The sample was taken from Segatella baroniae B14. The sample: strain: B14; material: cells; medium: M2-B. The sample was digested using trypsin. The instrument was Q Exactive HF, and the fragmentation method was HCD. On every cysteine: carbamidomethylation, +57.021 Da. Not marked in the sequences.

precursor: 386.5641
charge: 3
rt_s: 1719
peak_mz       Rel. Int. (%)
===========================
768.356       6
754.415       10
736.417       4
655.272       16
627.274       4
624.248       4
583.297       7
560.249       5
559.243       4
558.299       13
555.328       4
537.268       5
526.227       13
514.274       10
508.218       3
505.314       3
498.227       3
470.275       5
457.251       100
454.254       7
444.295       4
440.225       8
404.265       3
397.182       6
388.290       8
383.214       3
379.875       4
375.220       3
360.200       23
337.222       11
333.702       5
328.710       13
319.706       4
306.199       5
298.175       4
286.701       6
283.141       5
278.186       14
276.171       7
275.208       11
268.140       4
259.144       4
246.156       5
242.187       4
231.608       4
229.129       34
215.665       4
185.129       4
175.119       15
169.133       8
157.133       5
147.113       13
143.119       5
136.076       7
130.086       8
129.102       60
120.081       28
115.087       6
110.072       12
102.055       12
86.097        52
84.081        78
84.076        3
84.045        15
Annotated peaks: y1 +R = 175.12; y3 +GQ = 360.20; y4 +P = 457.25; y4++ = 229.13; y5 +T = 558.30; y7 +PV = 754.42; b2 +KF = 276.17; b3 +K = 404.27; y4-NH3 = 440.23; y7-H2O = 736.42; b2-NH3 = 259.14; int. PGQ = 283.14; int. PVT = 298.18; imm(Q-NH3) = 84.05; imm(K-NH3) = 84.08; imm(F) = 120.08
Proposed sequence: KFKPVTPGQR
Confidence: 0.99
Lower-ranked matches: nothing close
Chemical formula: C53H88N16O13; Matched intensity: 46%; Taxon: Segatella baroniae